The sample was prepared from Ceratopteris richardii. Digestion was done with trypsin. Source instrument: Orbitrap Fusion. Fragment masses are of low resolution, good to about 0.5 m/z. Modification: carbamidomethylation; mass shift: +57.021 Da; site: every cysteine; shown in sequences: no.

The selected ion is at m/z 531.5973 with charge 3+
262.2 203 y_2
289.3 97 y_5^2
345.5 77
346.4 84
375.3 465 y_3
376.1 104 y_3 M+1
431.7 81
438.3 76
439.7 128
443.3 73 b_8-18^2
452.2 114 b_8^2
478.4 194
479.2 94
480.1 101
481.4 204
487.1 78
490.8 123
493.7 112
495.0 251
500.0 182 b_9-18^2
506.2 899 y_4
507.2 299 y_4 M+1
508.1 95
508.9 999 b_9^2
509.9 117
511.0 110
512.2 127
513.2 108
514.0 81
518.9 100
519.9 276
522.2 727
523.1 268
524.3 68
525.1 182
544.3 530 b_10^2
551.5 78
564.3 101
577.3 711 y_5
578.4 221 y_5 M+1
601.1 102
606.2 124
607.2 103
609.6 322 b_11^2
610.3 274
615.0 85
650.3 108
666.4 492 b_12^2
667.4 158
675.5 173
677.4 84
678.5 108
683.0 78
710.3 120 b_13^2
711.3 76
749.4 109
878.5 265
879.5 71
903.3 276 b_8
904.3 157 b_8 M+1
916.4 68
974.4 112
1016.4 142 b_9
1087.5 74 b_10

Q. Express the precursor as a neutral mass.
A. Computed: 1591.770 Da. Method: (m/z − 1.00728) × 3.

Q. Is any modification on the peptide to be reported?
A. Negative.

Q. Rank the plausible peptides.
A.
1. SLSHEYADIAMLSR, probability 0.99

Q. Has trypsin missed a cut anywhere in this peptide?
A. Missed sites: 0.